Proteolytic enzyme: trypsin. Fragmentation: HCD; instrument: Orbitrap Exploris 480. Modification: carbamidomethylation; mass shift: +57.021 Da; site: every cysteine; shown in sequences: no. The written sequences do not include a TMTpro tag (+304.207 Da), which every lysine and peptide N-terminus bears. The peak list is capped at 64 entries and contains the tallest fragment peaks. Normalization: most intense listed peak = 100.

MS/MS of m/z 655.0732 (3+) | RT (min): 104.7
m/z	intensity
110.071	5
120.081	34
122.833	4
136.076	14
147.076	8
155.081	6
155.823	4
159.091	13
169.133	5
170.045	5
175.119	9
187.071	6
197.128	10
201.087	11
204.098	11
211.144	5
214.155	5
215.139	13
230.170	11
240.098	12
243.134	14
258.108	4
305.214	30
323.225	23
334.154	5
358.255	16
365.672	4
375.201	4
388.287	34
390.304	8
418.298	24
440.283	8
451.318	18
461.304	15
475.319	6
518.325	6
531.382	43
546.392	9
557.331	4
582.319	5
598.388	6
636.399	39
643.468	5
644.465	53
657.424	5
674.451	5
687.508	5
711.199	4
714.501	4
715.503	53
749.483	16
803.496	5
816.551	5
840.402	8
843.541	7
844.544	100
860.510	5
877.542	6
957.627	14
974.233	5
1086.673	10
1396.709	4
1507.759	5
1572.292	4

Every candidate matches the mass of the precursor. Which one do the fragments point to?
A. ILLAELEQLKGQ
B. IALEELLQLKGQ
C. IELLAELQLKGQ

A, peptide ILLAELEQLKGQ.

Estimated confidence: firm, 99%
Ion assignments: y1 +Q 147.076, y2 +G 204.098, y3 +K 636.399, y4 +L 749.483, y5 +Q 877.542, b1 +I 418.298, b2 +L 531.382, b3 +L 644.465, b4 +A 715.503, b5 +E 844.544, b6 +L 957.627, b7 +E 1086.673, y2-NH3 187.071, y5-NH3 860.510, a1 390.304, a4 687.508, a5 816.551, AE internal 201.087, EL-CO internal 215.139, EQ-H2O internal 240.098, EL internal 243.134, EQ internal 258.108, LK internal 546.392, QLK internal 674.451, EQLK internal 803.496, whole tag 305.214